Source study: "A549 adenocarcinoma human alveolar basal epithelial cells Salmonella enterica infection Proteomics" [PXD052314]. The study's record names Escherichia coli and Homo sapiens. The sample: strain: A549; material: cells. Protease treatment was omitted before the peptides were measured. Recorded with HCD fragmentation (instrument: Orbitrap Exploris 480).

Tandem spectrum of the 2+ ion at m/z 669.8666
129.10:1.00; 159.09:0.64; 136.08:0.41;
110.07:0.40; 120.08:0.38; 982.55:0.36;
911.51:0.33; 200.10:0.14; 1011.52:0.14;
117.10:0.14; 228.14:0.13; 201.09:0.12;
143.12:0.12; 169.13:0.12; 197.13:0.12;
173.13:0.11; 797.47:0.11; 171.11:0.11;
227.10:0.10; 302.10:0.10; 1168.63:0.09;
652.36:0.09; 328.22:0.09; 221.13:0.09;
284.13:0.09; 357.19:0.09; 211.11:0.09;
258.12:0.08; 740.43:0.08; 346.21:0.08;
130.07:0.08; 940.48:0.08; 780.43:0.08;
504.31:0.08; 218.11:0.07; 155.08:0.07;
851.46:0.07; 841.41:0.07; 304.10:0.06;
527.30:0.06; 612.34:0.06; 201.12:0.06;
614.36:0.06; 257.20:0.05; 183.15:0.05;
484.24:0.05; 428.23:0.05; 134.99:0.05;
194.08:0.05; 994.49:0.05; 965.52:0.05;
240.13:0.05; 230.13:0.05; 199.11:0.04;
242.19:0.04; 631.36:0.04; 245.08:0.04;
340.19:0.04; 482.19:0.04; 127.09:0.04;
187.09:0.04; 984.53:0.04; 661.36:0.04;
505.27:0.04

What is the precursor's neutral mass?
Taking the proton mass 1.00728 off the m/z and then multiplying by 2 gives 1337.719 Da.

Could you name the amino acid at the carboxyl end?
L/I = leucine or isoleucine.

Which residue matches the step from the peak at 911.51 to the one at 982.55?
Between the peaks lies a gap of 71.04, matching alanine (A), for which the residue mass is 71.04.

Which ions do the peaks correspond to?
| m/z | ion |
|---|---|
| 328.22 | y3+ |
| 797.47 | y7+ |
| 911.51 | y8+ |
| 982.55 | y9+ |
| 1168.63 | y10+ |
| 171.11 | b2+ |
| 357.19 | b3+ |
| 428.23 | b4+ |
| 940.48 | b8+ |
| 1011.52 | b9+ |
| 965.52 | y9-NH3+ |
| 994.49 | b9-NH3+ |
| 143.12 | a2+ |
| 159.09 | Imm-W |

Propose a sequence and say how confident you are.
1. VAWANQNRAPVL: firm

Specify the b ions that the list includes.
b2, b3, b4, b8 and b9.

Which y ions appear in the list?
y3, y7, y8, y9 and y10.

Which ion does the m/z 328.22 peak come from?
The peak at m/z 328.22 is y3+: the last 3 residues (PVL), charge 1+.

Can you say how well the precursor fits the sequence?
The calculated value is m/z 669.8675, and the resulting error is -1.3 ppm.